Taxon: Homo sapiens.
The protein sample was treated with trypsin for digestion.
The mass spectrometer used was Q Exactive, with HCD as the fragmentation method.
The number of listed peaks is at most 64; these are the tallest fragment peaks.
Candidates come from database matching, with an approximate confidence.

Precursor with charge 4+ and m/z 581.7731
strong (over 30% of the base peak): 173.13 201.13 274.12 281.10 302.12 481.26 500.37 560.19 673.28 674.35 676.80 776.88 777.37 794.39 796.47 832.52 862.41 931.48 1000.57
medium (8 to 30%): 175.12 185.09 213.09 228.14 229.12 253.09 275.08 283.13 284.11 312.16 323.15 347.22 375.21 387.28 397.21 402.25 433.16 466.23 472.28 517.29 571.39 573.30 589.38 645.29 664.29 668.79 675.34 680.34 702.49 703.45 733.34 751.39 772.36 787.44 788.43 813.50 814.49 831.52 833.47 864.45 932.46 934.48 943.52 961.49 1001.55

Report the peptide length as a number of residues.
It has 18 residues.

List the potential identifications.
FC(+57.02)HDLVSLC(+57.02)NFHNYDNLR, probability 99%

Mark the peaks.
175.12 is y1, 402.25 is y3, 466.23 is y7 2+, 560.19 is b4, 645.29 is a5, 673.28 is b5, 676.80 is y10 2+, 680.34 is y5, 733.34 is y11 2+, 772.36 is b6, 777.37 is y6-NH3, 794.39 is y6

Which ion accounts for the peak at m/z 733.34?
The ion y11 2+ accounts for m/z 733.34: the last 11 residues (LCNFHNYDNLR), charge 2+.

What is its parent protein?
Glutaminase kidney isoform, mitochondrial (GLS, O94925), residues 517 to 534.

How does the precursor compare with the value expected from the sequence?
With a calculated m/z of 581.7638, the error comes to +15.9 ppm.